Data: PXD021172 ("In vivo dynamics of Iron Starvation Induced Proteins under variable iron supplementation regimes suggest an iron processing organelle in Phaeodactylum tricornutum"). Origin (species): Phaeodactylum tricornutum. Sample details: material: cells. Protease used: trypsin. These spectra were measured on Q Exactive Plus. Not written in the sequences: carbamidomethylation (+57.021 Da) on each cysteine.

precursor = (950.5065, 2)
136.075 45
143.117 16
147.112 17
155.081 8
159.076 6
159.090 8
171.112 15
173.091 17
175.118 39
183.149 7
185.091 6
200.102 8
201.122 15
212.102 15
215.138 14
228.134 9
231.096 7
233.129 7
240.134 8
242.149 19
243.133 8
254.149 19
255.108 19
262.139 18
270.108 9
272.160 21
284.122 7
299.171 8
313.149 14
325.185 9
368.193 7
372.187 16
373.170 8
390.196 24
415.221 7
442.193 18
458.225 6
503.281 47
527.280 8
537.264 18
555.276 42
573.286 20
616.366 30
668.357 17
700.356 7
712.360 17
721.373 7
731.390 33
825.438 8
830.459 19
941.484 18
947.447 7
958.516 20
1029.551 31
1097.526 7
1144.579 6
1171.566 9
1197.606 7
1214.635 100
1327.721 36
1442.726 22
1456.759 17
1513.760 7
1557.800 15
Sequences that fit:
1. IGTATEIGQAQVDILQDK - near certain, 99%
Molecular formula: C81H138N22O30
Monoisotopic mass: 1898.9949 Da
Precursor mass error: +1.9 ppm
Explained intensity: 65%
Backbone bonds with an ion: 15 of 17
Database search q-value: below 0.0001
Species: Phaeodactylum tricornutum
Order not fixed by the main ion series: I1-G2, G8-Q9
Marked peaks: y11 = 1214.635, y4 = 503.281, b6-H2O = 555.276, y12 = 1327.721, y6 = 731.390, y9 = 1029.551, y5 = 616.366, y3 = 390.196, b3 = 272.160, y8 = 958.516, b6 = 573.286, internal-LQ = 242.149, b3-H2O = 254.149, y7 = 830.459, y2 = 262.139, b7-H2O = 668.357, y1 = 147.112, internal-TA = 173.091, y13 = 1456.759, a2 = 143.117, y3-H2O = 372.187, y14 = 1557.800, b2 = 171.112, internal-EI-CO = 215.138, internal-QV = 228.134, b4-H2O = 325.185, internal-TA-H2O = 155.081, internal-IGQ = 299.171, internal-QA = 200.102, y3-NH3 = 373.170, internal-EI = 243.133, internal-TE = 231.096, y11-NH3 = 1197.606, internal-GT = 159.076